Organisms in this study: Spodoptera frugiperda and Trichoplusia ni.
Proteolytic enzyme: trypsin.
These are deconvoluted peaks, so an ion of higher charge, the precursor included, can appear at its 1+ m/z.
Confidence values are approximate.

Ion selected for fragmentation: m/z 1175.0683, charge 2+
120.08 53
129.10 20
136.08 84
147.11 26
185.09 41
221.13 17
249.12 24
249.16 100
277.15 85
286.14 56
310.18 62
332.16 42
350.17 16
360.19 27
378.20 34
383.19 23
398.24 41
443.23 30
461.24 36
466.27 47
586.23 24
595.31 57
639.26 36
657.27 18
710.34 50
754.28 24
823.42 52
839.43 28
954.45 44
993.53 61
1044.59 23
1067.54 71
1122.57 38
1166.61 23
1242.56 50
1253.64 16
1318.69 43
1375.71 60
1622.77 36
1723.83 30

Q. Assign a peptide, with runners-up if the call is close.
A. YITTFTSC[+57.0215]GPVEGILDEGVYK
Conf.: 99%
Competing matches: none in contention

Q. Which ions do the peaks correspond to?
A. 249.16 a2; 277.15 b2; 136.08 imm(Y); 310.18 y2; 993.53 y9; 1375.71 y13; 595.31 y5; 286.14 internal VEG; 120.08 imm(F); 823.42 y7; 710.34 y6; 466.27 y4; 1318.69 y12; 332.16 internal TTF-H2O; 1122.57 y10; 1622.77 y15; 461.24 b4-H2O; 378.20 b3; 1723.83 y16; 360.19 b3-H2O; 147.11 y1; 249.12 internal TF; 383.19 internal GPVE; 129.10 y1-H2O; 221.13 internal TF-CO; 350.17 internal TTF

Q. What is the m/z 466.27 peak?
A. The peak at m/z 466.27 is y4: the last 4 residues (GVYK), charge 1+.

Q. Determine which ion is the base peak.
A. Identity of m/z 249.16: a2 - the first 2 residues (YI), charge 1+, minus CO.

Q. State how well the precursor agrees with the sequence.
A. The calculated m/z comes out at 1175.0696, for an error of -1.1 ppm.

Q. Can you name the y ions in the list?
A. y1, y2, y4, y5, y6, y7, y9, y10, y12, y13, y15 and y16.